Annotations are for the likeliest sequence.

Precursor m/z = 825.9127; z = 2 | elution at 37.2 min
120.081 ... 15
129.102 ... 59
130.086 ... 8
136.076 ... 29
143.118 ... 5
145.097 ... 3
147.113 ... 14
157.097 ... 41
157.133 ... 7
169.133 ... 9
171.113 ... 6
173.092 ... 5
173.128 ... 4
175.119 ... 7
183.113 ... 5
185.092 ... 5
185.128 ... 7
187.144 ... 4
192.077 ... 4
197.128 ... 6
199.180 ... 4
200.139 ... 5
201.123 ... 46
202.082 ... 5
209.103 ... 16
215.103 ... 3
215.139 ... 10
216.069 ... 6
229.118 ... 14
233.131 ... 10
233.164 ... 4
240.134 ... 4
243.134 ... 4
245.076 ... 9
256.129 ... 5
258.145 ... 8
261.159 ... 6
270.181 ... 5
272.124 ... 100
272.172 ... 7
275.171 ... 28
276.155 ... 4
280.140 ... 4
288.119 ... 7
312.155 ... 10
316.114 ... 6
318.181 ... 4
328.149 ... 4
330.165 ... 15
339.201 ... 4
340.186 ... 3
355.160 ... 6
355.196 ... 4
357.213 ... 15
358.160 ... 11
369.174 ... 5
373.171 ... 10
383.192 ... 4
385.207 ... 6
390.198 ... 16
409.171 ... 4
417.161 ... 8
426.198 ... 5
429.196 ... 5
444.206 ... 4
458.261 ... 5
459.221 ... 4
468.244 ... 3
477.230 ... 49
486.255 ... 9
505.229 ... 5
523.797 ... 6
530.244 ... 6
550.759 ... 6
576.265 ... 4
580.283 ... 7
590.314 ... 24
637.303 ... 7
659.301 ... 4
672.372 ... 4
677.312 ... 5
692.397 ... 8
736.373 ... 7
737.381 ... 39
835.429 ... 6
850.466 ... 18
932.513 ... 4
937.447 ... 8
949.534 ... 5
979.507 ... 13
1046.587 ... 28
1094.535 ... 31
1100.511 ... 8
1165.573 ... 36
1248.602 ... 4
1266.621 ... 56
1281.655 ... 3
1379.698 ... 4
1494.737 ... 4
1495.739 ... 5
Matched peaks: immonium F (120.08), a2 (129.10), y1-NH3 (130.09), internal TA-CO (145.10), y1 (147.11), b2 (157.10), internal TA (173.09), internal IT-CO (187.14), internal IT-H2O (197.13), y2-H2O (200.14), y2-NH3 (201.12), internal VD (215.10), internal IT (215.14), internal DI (229.12), internal IF-CO (233.16), internal EI (243.13), internal DE (245.08), y3-NH3 (258.15), internal IF (261.16), b3 (272.12), y3 (275.17), internal TAD (288.12), internal DIT-H2O (312.16), internal ADE (316.11), internal DIT (330.17), a4 (357.21), internal DEI (358.16), y4-NH3 (373.17), b4 (385.21), y4 (390.20), internal TADE (417.16), internal ADEI (429.20), a5 (458.26), y5-H2O (459.22), b5-H2O (468.24), y5 (477.23), b5 (486.26), internal DEIF (505.23), y6 (590.31), y7 (737.38), y8 (850.47), y9 (979.51), y10 (1094.54), y11 (1165.57), y12-H2O (1248.60), y12 (1266.62), y13 (1379.70), y14 (1494.74), y14 isotope (1495.74)
Interpretation: GVDITADEIFISDGAK, 99%
Modified residues: none
Chemical formula: C72H115N17O27
Calculated monoisotopic mass: 1649.8148 Da
Precursor mass error: -2.4 ppm
Intensity explained: 71%
Bonds covered: 13 of 15
Protein match: LL-diaminopimelate aminotransferase (dapL, O26158)
Organism: Methanothermobacter thermautotrophicus

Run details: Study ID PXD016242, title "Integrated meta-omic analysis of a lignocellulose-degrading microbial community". Experimental condition: organism: SEM1b microbial consortium (Ruminiclostridium thermocellum, Coprothermobacter proteolyticus, Methanothermobacter thermautotrophicus and others); material: cells from culture; medium: spruce cellulose medium; time: 13 h. The sample was digested using trypsin. Which instrument and fragmentation? Q Exactive and HCD.